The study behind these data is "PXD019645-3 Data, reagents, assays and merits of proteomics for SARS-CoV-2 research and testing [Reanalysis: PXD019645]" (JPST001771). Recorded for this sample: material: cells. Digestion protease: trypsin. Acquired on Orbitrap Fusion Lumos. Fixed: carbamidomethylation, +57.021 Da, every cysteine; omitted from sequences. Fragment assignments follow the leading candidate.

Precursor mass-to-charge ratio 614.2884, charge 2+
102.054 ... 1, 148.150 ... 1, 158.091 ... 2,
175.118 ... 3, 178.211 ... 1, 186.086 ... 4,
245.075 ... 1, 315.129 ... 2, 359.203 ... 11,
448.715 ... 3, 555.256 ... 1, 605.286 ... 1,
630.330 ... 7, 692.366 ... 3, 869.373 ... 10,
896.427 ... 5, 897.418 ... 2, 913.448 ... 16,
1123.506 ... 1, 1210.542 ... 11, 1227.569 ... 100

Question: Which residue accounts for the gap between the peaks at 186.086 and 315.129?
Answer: gap=129.043; residue=glutamate (E); residue mass=129.043

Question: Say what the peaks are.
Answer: 175.118 -> y1 +R, 359.203 -> y3 +SP, 630.330 -> y5 +RD, 913.448 -> y8 +PAD, 186.086 -> b2 +NA, 315.129 -> b3 +E, 869.373 -> b8, 896.427 -> y8-NH3, 448.715 -> y8-NH3++, 158.091 -> a2, 605.286 -> precursor-H2O++, 1227.569 -> precursor, 102.054 -> imm E

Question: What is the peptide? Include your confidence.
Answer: NAEPADRDSPR
Confidence: 0.99

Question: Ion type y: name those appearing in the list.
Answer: y1, y3, y5 and y8.

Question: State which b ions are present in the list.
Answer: b2, b3 and b8.

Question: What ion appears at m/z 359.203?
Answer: Identity of m/z 359.203: y3 - the last 3 residues (SPR), charge 1+.